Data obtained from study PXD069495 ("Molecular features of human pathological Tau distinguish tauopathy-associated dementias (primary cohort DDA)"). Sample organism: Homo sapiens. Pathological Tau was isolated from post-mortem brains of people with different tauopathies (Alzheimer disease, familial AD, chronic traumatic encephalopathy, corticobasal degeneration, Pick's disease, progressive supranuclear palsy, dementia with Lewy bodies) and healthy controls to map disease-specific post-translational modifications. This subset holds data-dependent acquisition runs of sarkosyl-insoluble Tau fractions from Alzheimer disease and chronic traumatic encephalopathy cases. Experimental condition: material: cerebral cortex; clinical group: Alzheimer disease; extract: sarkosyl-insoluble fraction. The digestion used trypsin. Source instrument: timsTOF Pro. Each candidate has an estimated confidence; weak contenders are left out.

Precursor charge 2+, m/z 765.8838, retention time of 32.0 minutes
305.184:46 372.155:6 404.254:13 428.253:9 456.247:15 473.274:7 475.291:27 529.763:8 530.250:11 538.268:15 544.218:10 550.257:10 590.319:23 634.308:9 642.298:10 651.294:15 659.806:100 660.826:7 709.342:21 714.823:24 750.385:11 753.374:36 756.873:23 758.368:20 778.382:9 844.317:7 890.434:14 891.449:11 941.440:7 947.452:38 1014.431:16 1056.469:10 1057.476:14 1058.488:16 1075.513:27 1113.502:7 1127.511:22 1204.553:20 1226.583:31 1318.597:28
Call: LVNEQGHYDAVTGK
Confidence in the match: 0.99
Other candidates: none found
PTMs: none; Formula: C66H103N19O23; Monoisotopic mass: 1529.7474 Da; Precursor mass error: +3.7 ppm; Protein's organism: Homo sapiens
Assignments: {"y3": 305.184, "y4": 404.254, "a4": 428.253, "b4": 456.247, "y5": 475.291, "y10(2+)": 538.268, "y6": 590.319, "y12-NH3(2+)": 651.294, "y12(2+)": 659.806, "y13(2+)": 709.342, "a7": 750.385, "y7": 753.374, "precursor-H2O(2+)": 756.873, "b7": 778.382, "y8": 890.434, "b8": 941.440, "y9": 947.452, "b9": 1056.469, "y10-NH3": 1058.488, "y10": 1075.513, "b10": 1127.511, "y11": 1204.553, "b11": 1226.583, "y12": 1318.597}